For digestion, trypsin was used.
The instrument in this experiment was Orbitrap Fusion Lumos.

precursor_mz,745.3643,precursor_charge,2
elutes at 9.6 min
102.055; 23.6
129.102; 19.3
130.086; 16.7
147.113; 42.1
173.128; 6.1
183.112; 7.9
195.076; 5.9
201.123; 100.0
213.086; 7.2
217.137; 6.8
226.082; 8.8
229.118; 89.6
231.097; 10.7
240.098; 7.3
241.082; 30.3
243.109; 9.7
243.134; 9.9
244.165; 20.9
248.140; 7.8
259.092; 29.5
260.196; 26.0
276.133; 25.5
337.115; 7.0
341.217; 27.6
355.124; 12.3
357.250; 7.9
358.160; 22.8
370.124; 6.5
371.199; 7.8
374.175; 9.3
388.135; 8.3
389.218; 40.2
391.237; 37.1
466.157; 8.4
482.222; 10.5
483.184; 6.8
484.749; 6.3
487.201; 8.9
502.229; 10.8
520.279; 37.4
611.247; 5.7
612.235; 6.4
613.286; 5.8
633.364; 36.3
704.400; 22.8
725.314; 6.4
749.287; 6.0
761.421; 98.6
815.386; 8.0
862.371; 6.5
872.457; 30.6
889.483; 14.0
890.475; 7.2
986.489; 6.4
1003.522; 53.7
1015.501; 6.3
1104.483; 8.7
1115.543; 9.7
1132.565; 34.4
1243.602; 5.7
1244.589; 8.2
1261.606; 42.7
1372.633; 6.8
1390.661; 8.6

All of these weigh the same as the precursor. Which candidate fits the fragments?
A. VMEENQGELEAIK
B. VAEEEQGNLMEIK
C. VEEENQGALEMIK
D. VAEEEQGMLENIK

Select C (VEEENQGALEMIK). The number of matched b and y ions is 3 for A, 5 for B, 15 for C and 3 for D.

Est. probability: 0.99
Peak assignments: imm(E) 102.055; y(1)-H2O 129.102; y(1)-NH3 130.086; y(1) 147.113; a(2) 201.123; b(2) 229.118; int EE-CO 231.097; int EE-H2O 241.082; int NQ 243.109; int LE 243.134; int EE 259.092; y(2) 260.196; b(3) 358.160; int EEE-H2O 370.124; int LEM 374.175; int EEE 388.135; y(3) 391.237; b(4) 487.201; y(4) 520.279; y(5) 633.364; y(6) 704.400; y(7) 761.421; y(8)-NH3 872.457; y(8) 889.483; y(9)-NH3 986.489; y(9) 1003.522; y(10)-NH3 1115.543; y(10) 1132.565; y(11)-H2O 1243.602; y(11)-NH3 1244.589; y(11) 1261.606; y(12)-H2O 1372.633; y(12) 1390.661